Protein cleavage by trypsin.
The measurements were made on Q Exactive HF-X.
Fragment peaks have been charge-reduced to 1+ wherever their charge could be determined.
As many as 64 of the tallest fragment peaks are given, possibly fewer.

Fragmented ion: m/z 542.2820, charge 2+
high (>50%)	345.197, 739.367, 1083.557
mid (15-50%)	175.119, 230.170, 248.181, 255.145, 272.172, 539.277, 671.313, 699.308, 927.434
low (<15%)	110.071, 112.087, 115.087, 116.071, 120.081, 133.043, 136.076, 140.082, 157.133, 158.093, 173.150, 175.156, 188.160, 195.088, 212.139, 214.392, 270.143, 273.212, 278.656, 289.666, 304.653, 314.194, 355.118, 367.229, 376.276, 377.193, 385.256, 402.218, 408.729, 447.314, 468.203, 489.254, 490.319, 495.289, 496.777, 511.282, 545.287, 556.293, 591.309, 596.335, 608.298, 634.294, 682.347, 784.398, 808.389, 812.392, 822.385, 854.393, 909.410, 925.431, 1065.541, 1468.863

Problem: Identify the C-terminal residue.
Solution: Arginine [R].

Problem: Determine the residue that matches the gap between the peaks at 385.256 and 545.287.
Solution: gap=160.031; residue=cysteine (C) with carbamidomethylation; residue mass=160.031

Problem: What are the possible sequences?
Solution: [+229.1629]-N[+0.9840]GHC[+57.0215]IPR (0.99)

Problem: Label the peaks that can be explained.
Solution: y(1) +R 175.119, y(2) +P 272.172, y(3) +I 385.256, y(4) +C[+57.0215] 545.287, y(5) +H 682.347, y(6) +G 739.367, b(1) +[+229.1629]-N[+0.9840] 345.197, b(2) +G 402.218, b(3) +H 539.277, b(4) +C[+57.0215] 699.308, b(5) +I 812.392, y(1)-NH3 158.093, y(2)-NH3 255.145, a(3) 511.282, a(4) 671.313, a(5) 784.398, precursor 1083.557, GHC[+57.0215] internal 355.118, GHC[+57.0215]I internal 468.203, imm. H 110.071, imm. R-NH3 112.087, imm. C(cam) 133.043, intact tag 230.170

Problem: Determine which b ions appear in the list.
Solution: b1, b2, b3, b4 and b5.